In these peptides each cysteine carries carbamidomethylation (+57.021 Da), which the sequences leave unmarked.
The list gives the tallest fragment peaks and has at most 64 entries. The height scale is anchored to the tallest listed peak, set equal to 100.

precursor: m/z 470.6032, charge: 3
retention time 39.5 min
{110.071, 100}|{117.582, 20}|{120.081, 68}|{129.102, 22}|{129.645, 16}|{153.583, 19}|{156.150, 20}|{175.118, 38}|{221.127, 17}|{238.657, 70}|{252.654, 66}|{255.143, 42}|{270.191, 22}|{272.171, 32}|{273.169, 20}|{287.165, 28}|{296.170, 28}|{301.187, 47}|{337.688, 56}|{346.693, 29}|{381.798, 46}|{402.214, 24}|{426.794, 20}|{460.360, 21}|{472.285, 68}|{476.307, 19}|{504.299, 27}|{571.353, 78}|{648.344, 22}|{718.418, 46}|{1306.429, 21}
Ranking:
1. RIPHSTFVSIPR	almost certain, 99%
Calculated mass: 1408.7939 Da
Cleavages seen: 8 of 11
Source protein: Putative 2-hydroxy-6-ketonona-2,4-dienedioate hydrolase (NITMOv2_1094, A0A0K2G9B0)
Precursor neutral mass: 1408.788 Da
Residues whose order the peaks leave open: R1-I2, P3-H4, S9-I10
Interpreted peaks: 175.118 is y1; 272.171 is y2; 472.285 is y4; 571.353 is y5; 718.418 is y6; 270.191 is b2; 504.299 is b4; 252.654 is b4++; 296.170 is b5++; 346.693 is b6++; 255.143 is y2-NH3; 287.165 is b5-H2O++; 337.688 is b6-H2O++; 476.307 is a4; 110.071 is imm(H); 120.081 is imm(F)

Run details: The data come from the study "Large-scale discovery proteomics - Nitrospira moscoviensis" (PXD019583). Organism(s): Nitrospira moscoviensis. The sample: run type: fraction series; strain: M-1; genome: NZ_CP011801.1; material: cells; medium: NOB mineral salts medium with nitrite; setting: membrane bioreactor, steady state; extract: soluble protein fraction, high pH reversed-phase fractionated; fraction: high pH fraction 7. Peptides were produced with trypsin as the protease. MS used: Q Exactive.